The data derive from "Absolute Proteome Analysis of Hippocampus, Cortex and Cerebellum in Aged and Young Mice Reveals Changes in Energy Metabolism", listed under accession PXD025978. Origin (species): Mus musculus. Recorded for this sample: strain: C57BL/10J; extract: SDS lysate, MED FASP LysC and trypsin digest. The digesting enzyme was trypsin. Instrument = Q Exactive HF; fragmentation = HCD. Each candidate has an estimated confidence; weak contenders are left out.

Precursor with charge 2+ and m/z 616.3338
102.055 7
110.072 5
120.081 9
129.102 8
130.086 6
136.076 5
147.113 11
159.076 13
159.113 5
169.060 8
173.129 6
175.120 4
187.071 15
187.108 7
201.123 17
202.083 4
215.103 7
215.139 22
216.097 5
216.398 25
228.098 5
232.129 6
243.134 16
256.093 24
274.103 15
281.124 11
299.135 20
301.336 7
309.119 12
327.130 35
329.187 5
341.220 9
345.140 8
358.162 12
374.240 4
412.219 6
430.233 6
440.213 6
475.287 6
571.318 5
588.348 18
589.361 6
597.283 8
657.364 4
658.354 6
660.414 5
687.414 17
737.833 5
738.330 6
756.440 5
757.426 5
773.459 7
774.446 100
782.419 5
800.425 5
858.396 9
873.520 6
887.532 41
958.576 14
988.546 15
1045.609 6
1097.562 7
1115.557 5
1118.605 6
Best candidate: EGSALSVRISNV 0.99
Monoisotopic mass: 1230.6568 Da
Share of listed intensity explained: 58%
Source protein: ATP-sensitive inward rectifier potassium channel 10 (Kcnj10, Q9JM63)
Organism: Mus musculus
Measured neutral mass: 1230.653 Da
Residues the ladder does not order: E1-G2, I9-S10, N11-V12
Fragment ions:
- 774.45: y7
- 887.53: y8
- 327.13: b4-H2O
- 256.09: b3-H2O
- 588.35: y5
- 687.41: y6
- 201.12: int LS
- 187.07: b2
- 274.10: b3
- 958.58: y9
- 159.08: a2
- 169.06: b2-H2O
- 345.14: b4
- 1097.56: b11-NH3
- 215.10: y2-NH3
- 102.06: a1
- 187.11: int SV
- 232.13: y2
- 440.21: b5-H2O
- 1045.61: y10
- 173.13: int LS-CO
- 800.43: b8
- 216.10: int GSA
- 757.43: y7-NH3
- 782.42: b8-H2O
- 756.44: y7-H2O
- 159.11: int SV-CO
- 571.32: y5-NH3
- 202.08: int SN